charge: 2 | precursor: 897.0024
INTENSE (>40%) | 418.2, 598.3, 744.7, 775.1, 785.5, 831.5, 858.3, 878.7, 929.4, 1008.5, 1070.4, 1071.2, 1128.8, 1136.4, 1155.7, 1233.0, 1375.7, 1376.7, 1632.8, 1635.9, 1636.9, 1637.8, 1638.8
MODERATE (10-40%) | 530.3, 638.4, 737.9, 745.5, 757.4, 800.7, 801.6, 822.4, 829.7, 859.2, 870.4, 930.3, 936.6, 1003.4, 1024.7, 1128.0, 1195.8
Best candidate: [TMTpro]-LGYFLPAEFLYR (prob. 0.65)
Peaks accounted for: 1375.7 is y(11), 785.5 is b(4), 1155.7 is y(9), 598.3 is y(4), 418.2 is b(1), 1008.5 is y(8), 1376.7 is y(11) isotope, 638.4 is b(3), 1195.8 is b(8)

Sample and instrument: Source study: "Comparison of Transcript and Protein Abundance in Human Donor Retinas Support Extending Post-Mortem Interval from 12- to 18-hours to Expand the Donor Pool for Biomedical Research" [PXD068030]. Source organism: Homo sapiens. Recorded for this sample: material: retina (macular punch inferior to fovea); mixed in multiplex: post-mortem interval 12 h and 18 h, 7 donors; fraction: high pH fraction 35% acetonitrile. Enzymatic digestion was performed using trypsin. Acquisition: CID on Orbitrap Eclipse. MS2 resolution: low (0.5 m/z tolerance).